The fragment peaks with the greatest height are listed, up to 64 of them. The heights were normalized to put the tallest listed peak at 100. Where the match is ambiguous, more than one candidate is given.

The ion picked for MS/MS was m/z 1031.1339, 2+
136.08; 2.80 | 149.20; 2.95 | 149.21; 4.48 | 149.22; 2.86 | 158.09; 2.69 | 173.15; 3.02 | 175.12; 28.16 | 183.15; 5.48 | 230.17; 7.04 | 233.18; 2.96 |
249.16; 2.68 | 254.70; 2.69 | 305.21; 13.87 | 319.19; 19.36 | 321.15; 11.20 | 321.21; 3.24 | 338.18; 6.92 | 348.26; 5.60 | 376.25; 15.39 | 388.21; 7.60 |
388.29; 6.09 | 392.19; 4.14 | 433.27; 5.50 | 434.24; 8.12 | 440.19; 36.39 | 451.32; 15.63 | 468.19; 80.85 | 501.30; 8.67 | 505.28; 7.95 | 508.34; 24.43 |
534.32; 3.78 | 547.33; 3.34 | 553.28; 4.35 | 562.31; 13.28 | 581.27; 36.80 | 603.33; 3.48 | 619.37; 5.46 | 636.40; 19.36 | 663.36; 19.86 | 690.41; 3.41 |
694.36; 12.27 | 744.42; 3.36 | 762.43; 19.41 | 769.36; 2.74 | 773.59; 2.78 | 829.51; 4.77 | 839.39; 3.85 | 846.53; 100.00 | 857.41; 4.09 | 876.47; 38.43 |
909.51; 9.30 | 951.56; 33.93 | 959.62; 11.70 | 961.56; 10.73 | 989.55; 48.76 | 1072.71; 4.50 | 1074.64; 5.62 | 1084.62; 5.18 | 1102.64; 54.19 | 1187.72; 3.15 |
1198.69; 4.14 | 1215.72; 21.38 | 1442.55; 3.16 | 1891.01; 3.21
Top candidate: [TMTpro]-AGETVNLLIPIQGK[TMTpro] (99%)
Mods: a TMTpro tag on the N-terminus and a TMTpro tag on K14; Molecular formula: C81[13C]14H163N19[15N]4O26; Calculated mass: 2060.2491 Da; Share of listed intensity explained: 55%; Cleavages seen: 12 of 13; Measured neutral mass: 2060.253 Da; Order not fixed by the main ion series: P10-I11
Peaks accounted for:
305.21 → tag ion
348.26 → a1+
376.25 → b1+
433.27 → b2+
451.32 → y1+
508.34 → y2+
534.32 → a3+
562.31 → b3+
619.37 → y3-NH3+
636.40 → y3+
663.36 → b4+
744.42 → b5-H2O+
762.43 → b5+
829.51 → y5-NH3+
846.53 → y5+
876.47 → b6+
959.62 → y6+
961.56 → a7+
989.55 → b7+
1072.71 → y7+
1074.64 → a8+
1084.62 → b8-H2O+
1102.64 → b8+
1187.72 → a9+
1198.69 → b9-NH3+
1215.72 → b9+

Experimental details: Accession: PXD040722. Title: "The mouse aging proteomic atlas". The analysed material came from Mus musculus. enzyme=trypsin. What were the spectra measured on? Orbitrap Fusion Lumos.